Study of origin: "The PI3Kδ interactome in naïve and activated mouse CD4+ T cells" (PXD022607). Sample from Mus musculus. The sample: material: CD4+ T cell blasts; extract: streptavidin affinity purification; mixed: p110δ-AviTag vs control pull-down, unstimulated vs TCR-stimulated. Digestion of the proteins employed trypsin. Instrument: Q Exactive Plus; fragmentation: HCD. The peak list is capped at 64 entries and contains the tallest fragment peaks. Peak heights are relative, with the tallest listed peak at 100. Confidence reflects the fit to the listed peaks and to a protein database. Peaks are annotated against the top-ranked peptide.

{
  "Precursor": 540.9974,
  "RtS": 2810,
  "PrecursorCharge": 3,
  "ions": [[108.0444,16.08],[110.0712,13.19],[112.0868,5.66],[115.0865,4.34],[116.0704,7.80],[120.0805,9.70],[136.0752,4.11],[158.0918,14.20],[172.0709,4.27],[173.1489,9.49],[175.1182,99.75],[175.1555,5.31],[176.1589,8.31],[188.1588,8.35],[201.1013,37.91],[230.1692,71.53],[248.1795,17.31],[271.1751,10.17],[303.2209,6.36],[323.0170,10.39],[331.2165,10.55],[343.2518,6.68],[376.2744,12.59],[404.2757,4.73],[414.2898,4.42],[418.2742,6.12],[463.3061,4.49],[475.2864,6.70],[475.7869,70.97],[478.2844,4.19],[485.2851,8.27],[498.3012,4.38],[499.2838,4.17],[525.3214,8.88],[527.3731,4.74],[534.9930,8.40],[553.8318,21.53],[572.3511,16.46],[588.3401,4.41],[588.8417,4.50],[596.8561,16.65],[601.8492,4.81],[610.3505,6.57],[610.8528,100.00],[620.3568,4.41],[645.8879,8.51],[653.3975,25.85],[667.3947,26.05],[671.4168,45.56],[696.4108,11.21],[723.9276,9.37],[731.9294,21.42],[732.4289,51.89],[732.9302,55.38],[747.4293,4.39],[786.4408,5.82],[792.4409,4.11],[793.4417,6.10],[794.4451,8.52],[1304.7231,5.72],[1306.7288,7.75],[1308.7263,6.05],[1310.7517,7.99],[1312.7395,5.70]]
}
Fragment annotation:
  175.1182 y1 +R
  572.3511 y5
  671.4168 y6 +V
  786.4408 y7 +D
  645.8879 y9(2+) +FK[TMT6plex]
  331.2165 b1 +[TMT6plex]-T
  478.2844 b2 +F
  418.2742 b3(2+) +K[TMT6plex]
  475.7869 b4(2+) +D
  525.3214 b5(2+) +V
  553.8318 b6(2+) +G
  610.8528 b7(2+) +N
  667.3947 b8(2+) +L
  158.0918 y1-NH3
  271.1751 y2-NH3
  498.3012 y4-NH3
  601.8492 b7-H2O(2+)
  303.2209 a1
  534.9930 prec-H2O(3+)
  172.0709 int. GN
  620.3568 int. FK[TMT6plex]D
  112.0868 Imm-R-NH3
  120.0805 Imm-F
  230.1692 intact tag
Proposed sequence: [TMT6plex]-TFK[TMT6plex]DVGNLLR
Match confidence: confident
Close rivals: none found
Mods: a TMT 6/10/11-plex tag on the N-terminus and a TMT 6/10/11-plex tag on K3; Explained intensity: 55%